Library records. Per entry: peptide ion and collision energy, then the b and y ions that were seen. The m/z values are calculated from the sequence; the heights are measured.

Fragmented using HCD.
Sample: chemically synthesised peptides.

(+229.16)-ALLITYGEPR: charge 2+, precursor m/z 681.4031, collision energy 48
175.119 57 y1
272.172 100 y2
301.207 77 b1
414.291 73 b2
458.236 3 y4
527.375 54 b3
621.299 3 y5
640.460 14 b4
722.347 2 y6
741.507 6 b5
835.431 2 y7
948.515 1 y8
1061.599 1 y9

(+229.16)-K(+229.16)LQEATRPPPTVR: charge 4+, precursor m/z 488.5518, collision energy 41
175.119 98 y1
236.648 4 y4++
274.187 5 y2
285.174 22 y5++
294.218 14 b1++
333.700 14 y6++
350.760 17 b2++
375.235 4 y3
414.789 29 b3++
429.271 32 b7+++
461.622 17 b8+++
472.288 40 y4
479.310 57 b4++
493.973 4 b9+++
497.793 19 y9++
514.829 37 b5++
526.324 5 b10+++
560.007 17 b11+++
562.315 6 y10++
565.353 27 b6++
569.341 51 y5
587.428 5 b1
593.029 10 b12+++
643.403 6 b7++
666.393 100 y6
682.886 9 y12++
839.506 3 b11++
957.613 4 b4
1129.698 3 b6

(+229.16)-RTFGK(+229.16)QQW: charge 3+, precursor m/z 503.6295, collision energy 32
193.639 26 b1++
205.097 88 y1
244.163 26 b2++
317.697 9 b3++
333.156 21 y2
386.271 12 b1
524.837 51 b5++
588.866 84 b6++
652.896 100 b7++
691.409 51 b4
818.472 12 y4
875.494 23 y5
1022.562 37 y6